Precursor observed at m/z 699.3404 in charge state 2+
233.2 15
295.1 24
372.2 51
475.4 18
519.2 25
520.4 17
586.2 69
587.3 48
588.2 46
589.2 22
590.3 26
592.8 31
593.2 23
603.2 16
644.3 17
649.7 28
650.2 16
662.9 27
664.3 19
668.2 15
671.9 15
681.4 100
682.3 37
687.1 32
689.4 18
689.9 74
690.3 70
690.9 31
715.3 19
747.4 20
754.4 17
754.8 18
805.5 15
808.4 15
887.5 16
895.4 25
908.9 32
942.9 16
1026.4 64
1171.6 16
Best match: LLFESM(+15.99)AAM(+15.99)PQK (0.99)
Mass error: -4.9 ppm
From protein: NAD(P)(+)--arginine ADP-ribosyltransferase (AB1Y20_013272, A0AB34IL50)
Protein positions: 507-518
Neutral mass: 1396.666 Da
Assignments: 372.2: y3, 519.2: y4, 895.4: y8, 1171.6: y10, 586.2: y10++, 1026.4: b9, 644.3: y6-NH3, 590.3: y5 or b5, 808.4: y7 or b7, 689.9: prec-H2O++

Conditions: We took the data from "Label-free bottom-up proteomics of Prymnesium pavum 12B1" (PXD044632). Sample: Prymnesium parvum. Sample details: strain: 12B1; material: lyophilized cell pellet; extract: tryptic peptides (urea/SDS lysate). Digestion protease: trypsin. MS2 spectra: CID, acquired on Orbitrap Fusion. MS2 resolution: low (0.5 m/z tolerance).